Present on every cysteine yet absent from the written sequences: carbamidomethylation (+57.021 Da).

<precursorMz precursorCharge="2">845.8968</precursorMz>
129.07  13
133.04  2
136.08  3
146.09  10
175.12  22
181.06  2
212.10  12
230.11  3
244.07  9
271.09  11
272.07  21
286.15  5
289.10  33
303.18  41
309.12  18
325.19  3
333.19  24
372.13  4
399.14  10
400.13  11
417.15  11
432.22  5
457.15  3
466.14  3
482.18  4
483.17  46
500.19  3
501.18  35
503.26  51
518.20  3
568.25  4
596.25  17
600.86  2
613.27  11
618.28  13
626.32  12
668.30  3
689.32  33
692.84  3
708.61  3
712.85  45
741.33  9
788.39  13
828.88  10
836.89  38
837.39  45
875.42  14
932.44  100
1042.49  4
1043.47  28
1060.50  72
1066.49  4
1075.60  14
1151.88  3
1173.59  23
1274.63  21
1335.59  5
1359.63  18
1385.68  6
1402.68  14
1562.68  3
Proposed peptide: QCQTLQGSVADAEQR - secure
Molecular formula: C66H111N23O27S | Calculated mass: 1689.7740 Da | Precursor error: +3.0 ppm | Share of listed intensity explained: 71% | Protein: Keratin 4 (KRT4, A0A452G800) | Residues: 391-405 | Protein's organism: Capra hircus | Observed mass: 1689.779 Da | Residues the ladder does not order: Q1-C2
Fragment assignments: y1 = 175.12; y2 = 303.18; y3 = 432.22; y4 = 503.26; y5 = 618.28; y6 = 689.32; y7 = 788.39; y8 = 875.42; y9 = 932.44; y10 = 1060.50; y11 = 1173.59; y12 = 1274.63; y13 = 1402.68; b2 = 289.10; b3 = 417.15; b4 = 518.20; y2-NH3 = 286.15; y10-H2O = 1042.49; y10-NH3 = 1043.47; y13-H2O²⁺ = 692.84; b2-H2O = 271.09; b2-NH3 = 272.07; b3-H2O = 399.14; b3-NH3 = 400.13; b4-H2O = 500.19; b4-NH3 = 501.18; b5-H2O = 613.27; b6-H2O = 741.33; prec-H2O²⁺ = 836.89; int(QT-H2O) = 212.10; int(QT) = 230.11; imm(C(cam)) = 133.04; prec-H2O²⁺ isotope = 837.39

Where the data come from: Species: Capra hircus. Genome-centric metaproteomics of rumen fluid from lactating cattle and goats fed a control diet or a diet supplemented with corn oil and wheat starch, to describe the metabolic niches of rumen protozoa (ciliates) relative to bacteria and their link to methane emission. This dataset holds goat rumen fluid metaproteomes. Recorded for this sample: material: rumen fluid. The proteins underwent trypsin digestion. Data were collected on Q Exactive HF.